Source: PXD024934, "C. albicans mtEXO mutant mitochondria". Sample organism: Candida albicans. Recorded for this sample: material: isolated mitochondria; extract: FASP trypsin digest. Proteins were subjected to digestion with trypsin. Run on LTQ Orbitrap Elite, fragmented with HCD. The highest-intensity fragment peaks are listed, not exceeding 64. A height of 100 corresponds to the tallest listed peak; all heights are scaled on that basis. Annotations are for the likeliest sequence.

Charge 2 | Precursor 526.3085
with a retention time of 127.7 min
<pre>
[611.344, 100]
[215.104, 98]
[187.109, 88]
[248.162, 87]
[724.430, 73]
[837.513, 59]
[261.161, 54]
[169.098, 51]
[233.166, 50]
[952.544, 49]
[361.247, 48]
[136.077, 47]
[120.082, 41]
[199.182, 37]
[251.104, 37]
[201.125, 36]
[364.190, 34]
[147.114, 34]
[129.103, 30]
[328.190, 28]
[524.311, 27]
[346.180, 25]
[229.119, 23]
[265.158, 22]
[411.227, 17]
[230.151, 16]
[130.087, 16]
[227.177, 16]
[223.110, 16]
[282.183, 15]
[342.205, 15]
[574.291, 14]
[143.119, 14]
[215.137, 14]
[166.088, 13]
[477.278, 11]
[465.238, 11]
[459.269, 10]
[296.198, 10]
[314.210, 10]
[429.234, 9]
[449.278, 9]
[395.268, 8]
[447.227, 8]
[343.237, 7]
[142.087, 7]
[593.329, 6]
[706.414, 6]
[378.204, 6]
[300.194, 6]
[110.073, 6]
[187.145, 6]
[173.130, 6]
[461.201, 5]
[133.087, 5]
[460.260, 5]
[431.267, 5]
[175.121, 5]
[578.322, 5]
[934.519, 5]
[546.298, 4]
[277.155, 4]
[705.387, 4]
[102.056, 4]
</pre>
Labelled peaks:
y1 147.114
y2 248.162
y3 361.247
y4 524.311
y5 611.344
y6 724.430
y7 837.513
y8 952.544
b2 215.104
b3 328.190
y1-H2O 129.103
y1-NH3 130.087
y2-H2O 230.151
y3-H2O 343.237
y5-H2O 593.329
y6-H2O 706.414
a2 187.109
a3 300.194
int. LS-CO 173.130
int. LL-CO 199.182
int. LS 201.125
int. SY-CO 223.110
int. LL 227.177
int. DL 229.119
int. SY 251.104
int. YL 277.155
int. LLS-H2O 296.198
int. LLS 314.210
int. DLL 342.205
int. LSY-H2O 346.180
int. LSY 364.190
int. YLT 378.204
int. SYLT 465.238
Y immonium 136.077
Best candidate: VDLLSYLTK
Reliability: confident, 99%
Mods: none
Molecular formula: C49H82N10O15
Calculated monoisotopic mass: 1050.5961 Da
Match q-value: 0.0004
Species: Candida albicans